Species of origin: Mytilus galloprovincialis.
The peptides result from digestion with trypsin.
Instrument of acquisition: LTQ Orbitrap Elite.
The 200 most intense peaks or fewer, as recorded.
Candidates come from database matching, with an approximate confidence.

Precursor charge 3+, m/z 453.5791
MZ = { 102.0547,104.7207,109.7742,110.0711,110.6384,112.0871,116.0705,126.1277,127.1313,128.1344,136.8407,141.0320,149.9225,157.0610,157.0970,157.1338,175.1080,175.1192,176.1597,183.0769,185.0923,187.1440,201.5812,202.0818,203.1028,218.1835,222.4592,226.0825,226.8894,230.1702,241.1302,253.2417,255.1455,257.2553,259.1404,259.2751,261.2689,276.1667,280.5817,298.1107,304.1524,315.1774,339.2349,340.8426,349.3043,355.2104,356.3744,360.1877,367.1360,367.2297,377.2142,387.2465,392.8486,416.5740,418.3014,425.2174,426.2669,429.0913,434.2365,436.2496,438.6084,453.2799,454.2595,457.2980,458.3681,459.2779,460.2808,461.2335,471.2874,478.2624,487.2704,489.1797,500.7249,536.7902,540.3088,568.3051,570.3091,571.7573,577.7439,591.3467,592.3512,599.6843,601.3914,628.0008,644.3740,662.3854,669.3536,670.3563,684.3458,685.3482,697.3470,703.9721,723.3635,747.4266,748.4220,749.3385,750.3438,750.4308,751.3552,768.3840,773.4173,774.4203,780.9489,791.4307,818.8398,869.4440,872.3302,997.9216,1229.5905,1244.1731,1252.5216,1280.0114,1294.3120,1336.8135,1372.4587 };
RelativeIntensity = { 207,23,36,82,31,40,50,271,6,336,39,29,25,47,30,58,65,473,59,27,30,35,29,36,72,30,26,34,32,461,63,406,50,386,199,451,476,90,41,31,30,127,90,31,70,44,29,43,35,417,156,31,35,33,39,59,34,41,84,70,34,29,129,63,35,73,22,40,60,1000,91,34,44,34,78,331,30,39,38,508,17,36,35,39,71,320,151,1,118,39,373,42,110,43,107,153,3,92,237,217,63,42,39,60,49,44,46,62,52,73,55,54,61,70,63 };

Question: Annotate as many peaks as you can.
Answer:
- y4, 478.2624
- y5, 591.3467
- y1, 175.1192
- tag ion, 230.1702
- b1, 367.2297
- b4, 697.3470
- reporter, 128.1344
- b3, 568.3051
- y6, 662.3854
- reporter, 126.1277
- b5-17, 751.3552
- b5, 768.3840
- Imm-E, 102.0547
- y2-17, 259.1404
- y3, 377.2142
- a4, 669.3536
- y2, 276.1667
- a1, 339.2349
- Imm-H, 110.0711
- a3, 540.3088
- internal-TT, 203.1028
- y6-18, 644.3740
- b2-18, 436.2496
- internal-TT-28, 175.1080
- y7-18, 773.4173
- y7, 791.4307
- y3-17, 360.1877
- y7-18 iso1, 774.4203
- Imm-R-17, 112.0871
- y4-17, 461.2335
- internal-SN, 202.0818
- a2, 426.2669
- internal-TTT, 304.1524
- internal-TT-18, 185.0923
- y5 iso1, 592.3512
- reporter, 127.1313
- a4 iso1, 670.3563

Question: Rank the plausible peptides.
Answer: [TMT6plex]-HSNEAITTTR
ID confidence: 99%
Runners-up: none close